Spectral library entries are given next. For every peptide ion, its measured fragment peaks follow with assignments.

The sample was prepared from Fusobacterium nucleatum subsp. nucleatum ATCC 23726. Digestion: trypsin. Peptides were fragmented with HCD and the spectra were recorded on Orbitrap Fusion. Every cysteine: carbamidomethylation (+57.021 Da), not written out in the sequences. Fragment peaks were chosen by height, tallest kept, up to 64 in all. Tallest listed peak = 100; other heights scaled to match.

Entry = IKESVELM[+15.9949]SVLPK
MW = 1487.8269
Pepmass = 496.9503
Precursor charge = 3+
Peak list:
(129.102,50) [y1-H2O], (147.113,15) [y1], (159.113,11), (169.134,8), (173.441,20),
(175.119,24), (180.102,7), (187.108,9), (191.118,18), (197.128,11),
(219.114,22), (226.156,15) [y2-H2O], (229.122,7), (235.075,6), (244.166,100) [y2],
(265.171,7), (286.139,7), (296.199,8), (317.194,31), (334.144,13) [internal M[+15.9949]SV],
(357.251,27) [y3], (358.212,24), (371.222,7), (373.172,7), (380.838,8),
(415.191,10), (419.203,7), (432.219,12), (442.200,7), (443.538,7),
(447.228,7) [internal LM[+15.9949]SV], (447.534,12), (453.541,32), (456.319,7) [y4], (475.209,8),
(476.249,10), (480.548,14), (482.263,7), (484.548,16), (484.878,23),
(490.551,60), (490.883,64), (534.254,9), (541.242,13), (541.734,12),
(543.352,29) [y5], (545.310,10), (547.284,19), (557.328,8) [b5], (573.291,9),
(577.230,14), (586.235,9), (626.389,16) [y6-CH4SO], (648.336,7), (662.311,28),
(686.374,20) [b6], (690.386,22) [y6], (709.389,10), (718.380,8), (719.380,9),
(744.490,6), (775.398,24), (799.461,9) [b7], (846.431,10)
Est. probability: 99%

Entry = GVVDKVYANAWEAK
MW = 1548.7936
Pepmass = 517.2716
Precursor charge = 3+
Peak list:
(130.086,38) [y1-NH3], (130.106,29), (133.061,22), (136.075,93) [Imm-Y], (147.113,51) [y1],
(157.097,62) [b2], (159.091,26) [Imm-W], (173.437,100), (173.473,21), (175.115,24),
(186.123,34), (199.180,17), (201.123,21) [y2-NH3], (204.135,56), (218.150,49) [y2],
(226.118,38), (233.129,18), (244.130,37), (249.159,26), (263.071,35),
(322.065,18), (325.188,27), (329.177,20), (343.197,34) [a4], (347.190,23) [y3],
(367.201,26), (371.196,16) [b4], (376.164,15), (376.700,18), (377.194,15),
(385.209,28), (424.257,18), (442.263,44) [internal VVDK], (464.253,81), (467.226,18),
(474.166,21), (475.233,25), (484.238,23), (484.745,27), (507.250,20),
(508.239,21), (532.321,17), (533.280,53), (542.229,52), (557.245,25),
(570.221,33), (590.314,16) [y10 2+], (604.308,34) [y5], (609.320,22), (656.323,16),
(658.328,46), (718.350,29) [y6], (720.322,16), (769.409,17), (771.401,29),
(773.368,25), (789.399,50), (803.354,15), (821.399,19), (935.416,15),
(936.431,15), (952.450,94) [y8], (954.447,24), (1051.519,45) [y9]
Est. probability: 99%

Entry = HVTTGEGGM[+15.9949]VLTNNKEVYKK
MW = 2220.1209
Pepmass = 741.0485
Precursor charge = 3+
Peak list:
(164.119,8), (173.458,21), (209.140,100) [a2], (209.183,7), (237.135,87) [b2],
(237.187,6), (275.208,17) [y2], (276.147,11), (292.168,13) [internal YK], (299.061,7),
(338.183,6) [b3], (359.028,6), (367.190,6), (368.202,6), (370.174,8) [b8 2+],
(373.210,26), (438.272,17) [y3], (443.692,22) [b9 2+], (537.339,7) [y4], (541.298,13),
(542.301,36), (587.278,6), (625.306,5) [b6], (653.345,7), (662.355,8),
(666.380,8) [y5], (676.327,7), (686.339,8), (713.792,8), (719.718,7) [precursor-CH4SO 3+],
(720.067,7), (721.340,6) [b8-H2O], (722.380,12), (724.393,7), (739.342,28) [b8],
(794.455,7), (799.426,7), (822.393,10), (823.378,8), (850.417,5),
(859.933,6), (860.451,9), (886.380,28) [b9], (891.958,9) [y16 2+], (892.442,6) [b17 2+],
(903.404,5), (908.522,7) [y7], (910.486,10), (943.006,5), (943.496,5),
(952.498,7), (961.012,23) [y18-CH4SO 2+], (985.451,20) [b10], (993.012,16) [y18 2+], (1011.056,7),
(1022.567,14) [y8], (1034.537,6) [b11-CH4SO], (1106.585,6) [y9-NH3], (1123.611,35) [y9], (1125.653,8),
(1219.705,5), (1236.702,23) [y10], (1238.717,6), (1336.785,8)
Est. probability: 99%

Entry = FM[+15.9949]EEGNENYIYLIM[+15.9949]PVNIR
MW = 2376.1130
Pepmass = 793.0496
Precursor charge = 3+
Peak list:
(169.133,5), (173.418,8), (173.456,30), (175.119,13) [y1], (180.101,7),
(199.181,6), (200.139,5), (214.086,17), (244.095,7) [internal NE], (249.160,14) [internal YI-CO],
(277.155,15) [internal YI], (288.205,5) [y2], (295.112,12) [b2], (311.169,6), (341.203,7),
(374.217,5), (388.164,8), (402.254,7), (424.154,7) [b3], (427.158,5),
(501.250,7), (543.207,7), (553.204,7) [b4], (565.710,15), (581.347,8) [y5-NH3],
(598.370,100) [y5], (600.343,9), (602.333,5), (681.408,39) [y6-CH4SO], (690.290,5),
(707.243,5) [b6-NH3], (713.394,6), (724.262,5) [b6], (745.406,45) [y6], (836.295,6),
(853.336,11), (858.487,31) [y7], (868.385,6), (871.479,8), (872.466,5),
(880.501,11), (891.521,6), (903.445,7), (907.574,27) [y8-CH4SO], (932.358,5),
(933.337,5), (950.337,11) [b8-NH3], (967.354,26) [b8], (969.339,5), (971.570,19) [y8],
(1066.447,6), (1067.418,5), (1069.473,6), (1070.633,61) [y9-CH4SO], (1073.596,6),
(1096.380,5), (1112.443,6), (1113.402,13) [b9-NH3], (1130.424,22) [b9], (1134.641,31) [y9],
(1183.707,10), (1226.452,7) [b10-NH3], (1243.479,9) [b10], (1247.707,6) [y10]
Est. probability: 99%

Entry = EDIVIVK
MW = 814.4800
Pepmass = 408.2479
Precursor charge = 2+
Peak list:
(87.100,5), (101.071,5), (102.055,14) [a1], (120.081,16), (129.066,2),
(129.102,42) [y1-H2O], (130.086,39) [y1-NH3], (136.076,8), (143.118,3), (147.113,100) [y1],
(155.082,4), (158.093,5), (173.436,6), (175.119,20), (181.061,17),
(185.165,49), (187.145,53), (197.129,8), (199.072,16), (199.181,8),
(201.124,11), (209.055,2), (213.160,52), (215.140,30), (217.082,6) [a2],
(225.124,3), (227.067,14) [b2-H2O], (228.172,9) [y2-H2O], (229.119,9), (230.077,9),
(233.165,22), (242.186,3), (243.136,8), (245.077,10) [b2], (246.182,71) [y2],
(260.198,16), (261.155,3), (273.122,2), (294.146,8), (312.155,15),
(312.232,2) [internal VIV], (315.166,3), (326.244,7) [internal IVI], (328.188,11) [internal DIV], (330.143,7),
(340.152,10) [b3-H2O], (343.163,8), (344.161,2), (347.168,23), (358.166,4) [b3],
(359.266,33) [y3], (374.240,6), (393.214,6), (411.225,10), (428.250,5),
(439.219,5) [b4-H2O], (441.271,3) [internal DIVI], (443.233,3), (458.335,29) [y4], (460.253,28),
(489.267,12), (571.420,6) [y5], (573.337,13), (602.350,10)
Est. probability: 99%

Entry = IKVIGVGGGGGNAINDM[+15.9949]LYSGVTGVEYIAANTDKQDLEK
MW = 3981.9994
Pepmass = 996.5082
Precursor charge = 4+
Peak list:
(173.424,86), (173.462,100), (242.189,12) [b2], (256.165,13) [internal IAA], (263.072,15) [internal DM[+15.9949]],
(294.185,13), (341.257,18) [b3], (369.246,25), (377.107,22), (393.254,13),
(454.343,12) [b4], (461.216,11), (490.207,19), (504.250,13), (505.276,10),
(540.815,13) [b13 2+], (545.262,11), (588.279,13), (605.299,61), (610.436,18) [b6],
(632.318,15) [y5], (687.326,15), (704.364,27), (706.359,14), (707.352,14),
(712.390,23), (760.411,22) [y6], (793.374,15), (819.420,17) [y14 2+], (875.441,15) [y7],
(898.453,17), (947.964,23) [y17 2+], (980.507,16) [precursor-CH4SO 4+], (1009.562,27) [b12], (1026.023,18) [y19 2+],
(1026.529,27) [y19 2+ iso1], (1069.538,58) [y20 2+], (1070.559,26), (1080.636,43) [b13], (1081.610,27),
(1084.546,17), (1090.522,27) [y9], (1091.548,18), (1151.070,30) [y21 2+], (1161.578,43) [y10],
(1162.562,21), (1176.600,16), (1193.657,25), (1194.675,22), (1232.621,78) [y11],
(1345.695,31) [y12], (1508.745,29) [y13], (1637.749,25), (1638.787,22)
Est. probability: 99%